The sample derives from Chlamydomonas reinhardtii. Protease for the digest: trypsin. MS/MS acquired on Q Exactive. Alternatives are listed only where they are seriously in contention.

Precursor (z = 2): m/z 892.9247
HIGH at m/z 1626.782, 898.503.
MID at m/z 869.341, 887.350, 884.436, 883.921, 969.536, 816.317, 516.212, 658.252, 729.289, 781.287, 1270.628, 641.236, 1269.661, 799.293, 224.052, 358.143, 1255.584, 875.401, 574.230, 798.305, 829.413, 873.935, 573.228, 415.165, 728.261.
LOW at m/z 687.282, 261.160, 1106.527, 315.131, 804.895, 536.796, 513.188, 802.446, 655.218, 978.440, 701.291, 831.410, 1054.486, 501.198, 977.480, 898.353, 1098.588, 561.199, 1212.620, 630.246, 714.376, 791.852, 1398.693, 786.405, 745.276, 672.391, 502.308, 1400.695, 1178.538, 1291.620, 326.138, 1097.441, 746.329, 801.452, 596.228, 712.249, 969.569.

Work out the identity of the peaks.
315.131  int. NEA
358.143  int. PME
415.165  int. PMEG
502.308  y4
516.212  b5
573.228  b6
658.252  int. PMEGNE
672.391  y6
687.282  b7
798.305  b8-H2O
799.293  b8-NH3
801.452  y7
804.895  y15-H2O²⁺
816.317  b8
869.341  b9-H2O
883.921  parent-H2O²⁺
887.350  b9
898.503  y8
969.536  y9
1098.588  y10
1212.620  y11
1269.661  y12
1398.693  y13
1626.782  y15

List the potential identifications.
#1 GTPMEGNEAPEGIDLVR - 0.99

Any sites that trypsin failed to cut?
The peptide contains none.

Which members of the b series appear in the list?
b5, b6, b7, b8 and b9.

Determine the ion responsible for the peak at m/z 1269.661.
Peak at m/z 1269.661, assigned y12: the last 12 residues (GNEAPEGIDLVR), charge 1+.

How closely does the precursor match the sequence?
The computed m/z is 892.9278; the error is therefore -3.5 ppm.